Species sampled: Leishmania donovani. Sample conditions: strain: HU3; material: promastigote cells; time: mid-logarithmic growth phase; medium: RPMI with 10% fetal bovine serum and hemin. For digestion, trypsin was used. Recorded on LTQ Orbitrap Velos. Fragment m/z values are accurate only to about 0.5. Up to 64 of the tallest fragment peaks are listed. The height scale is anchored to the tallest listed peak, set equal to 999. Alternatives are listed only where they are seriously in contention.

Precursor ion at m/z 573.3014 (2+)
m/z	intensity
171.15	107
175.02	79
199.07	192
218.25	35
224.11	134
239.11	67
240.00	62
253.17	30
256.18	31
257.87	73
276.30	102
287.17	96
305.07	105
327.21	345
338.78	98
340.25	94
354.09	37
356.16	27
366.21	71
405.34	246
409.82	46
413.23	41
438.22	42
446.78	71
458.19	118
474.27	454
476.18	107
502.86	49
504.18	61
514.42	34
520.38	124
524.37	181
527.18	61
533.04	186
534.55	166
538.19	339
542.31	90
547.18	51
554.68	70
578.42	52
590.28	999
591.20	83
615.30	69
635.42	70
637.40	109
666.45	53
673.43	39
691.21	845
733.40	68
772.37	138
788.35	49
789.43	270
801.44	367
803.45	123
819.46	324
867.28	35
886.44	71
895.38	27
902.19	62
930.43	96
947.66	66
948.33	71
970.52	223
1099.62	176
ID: VVQQTGGAETR
Certainty: near certain, 99%
PTMs: none
Monoisotopic mass: 1144.5836 Da
Cleavages seen: 9 of 10
Measured neutral mass: 1144.588 Da
Residues whose order the peaks leave open: none
Assigned peaks:
171.15	107	a2
175.02	79	y1
199.07	192	b2
218.25	35	?
224.11	134	?
239.11	67	?
240.00	62	?
253.17	30	?
256.18	31	?
257.87	73	?
276.30	102	y2
287.17	96	?
305.07	105	?
327.21	345	b3
338.78	98	?
340.25	94	?
354.09	37	?
356.16	27	?
366.21	71	?
405.34	246	y3
409.82	46	?
413.23	41	?
438.22	42	b4-17
446.78	71	?
458.19	118	y4-18
474.27	454	y9(2+)
476.18	107	y4
502.86	49	?
504.18	61	?
514.42	34	?
520.38	124	?
524.37	181	?
527.18	61	?
533.04	186	y5
534.55	166	?
538.19	339	b5-18
542.31	90	?
547.18	51	?
554.68	70	?
578.42	52	?
590.28	999	y6
591.20	83	y6 iso1
615.30	69	?
635.42	70	?
637.40	109	?
666.45	53	?
673.43	39	y7-18
691.21	845	y7
733.40	68	?
772.37	138	?
788.35	49	?
789.43	270	?
801.44	367	?
803.45	123	?
819.46	324	y8
867.28	35	?
886.44	71	?
895.38	27	?
902.19	62	?
930.43	96	y9-17
947.66	66	?
948.33	71	?
970.52	223	?
1099.62	176	?